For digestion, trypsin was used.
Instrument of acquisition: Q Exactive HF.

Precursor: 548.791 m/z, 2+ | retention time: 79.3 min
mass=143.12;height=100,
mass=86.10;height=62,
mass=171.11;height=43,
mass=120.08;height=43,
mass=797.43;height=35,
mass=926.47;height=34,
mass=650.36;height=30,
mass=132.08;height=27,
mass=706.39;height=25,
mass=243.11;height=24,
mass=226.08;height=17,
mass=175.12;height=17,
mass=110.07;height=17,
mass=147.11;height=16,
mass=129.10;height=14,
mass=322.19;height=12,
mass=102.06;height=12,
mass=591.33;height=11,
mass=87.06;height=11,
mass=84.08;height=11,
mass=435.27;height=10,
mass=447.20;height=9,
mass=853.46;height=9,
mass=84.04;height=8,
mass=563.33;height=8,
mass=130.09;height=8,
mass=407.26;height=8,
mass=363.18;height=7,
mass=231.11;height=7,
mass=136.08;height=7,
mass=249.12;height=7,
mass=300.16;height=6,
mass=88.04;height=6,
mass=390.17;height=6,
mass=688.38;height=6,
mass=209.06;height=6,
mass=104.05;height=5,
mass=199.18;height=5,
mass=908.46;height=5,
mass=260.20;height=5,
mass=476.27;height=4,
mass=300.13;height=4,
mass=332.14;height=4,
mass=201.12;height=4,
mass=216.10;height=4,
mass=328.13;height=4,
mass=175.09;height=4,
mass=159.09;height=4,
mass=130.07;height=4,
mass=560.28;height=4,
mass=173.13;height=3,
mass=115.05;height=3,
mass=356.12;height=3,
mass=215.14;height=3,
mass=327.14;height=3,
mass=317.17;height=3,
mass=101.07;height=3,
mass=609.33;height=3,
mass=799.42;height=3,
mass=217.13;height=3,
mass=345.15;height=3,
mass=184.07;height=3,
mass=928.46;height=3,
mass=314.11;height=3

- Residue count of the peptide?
  A total of 9 residues.

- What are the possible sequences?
  1. GIEFSQLFR - 0.99

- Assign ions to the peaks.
  y1 at 175.12, y2 at 322.19, y3 at 435.27, y4 at 563.33, y5 at 650.36, y6 at 797.43, y7 at 926.47, b2 at 171.11, b3 at 300.16, y5-NH3++ at 317.17, y7-H2O at 908.46, a2 at 143.12, internal SQ at 216.10, immonium E-H2O at 84.04, immonium L/I at 86.10, immonium Q at 101.07, immonium E at 102.06, immonium F at 120.08

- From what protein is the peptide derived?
  AP-1 complex subunit gamma (A0A7M7M1Q0), residues 611 to 619; number of other genes with the same peptide: 9.

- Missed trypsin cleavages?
  None present.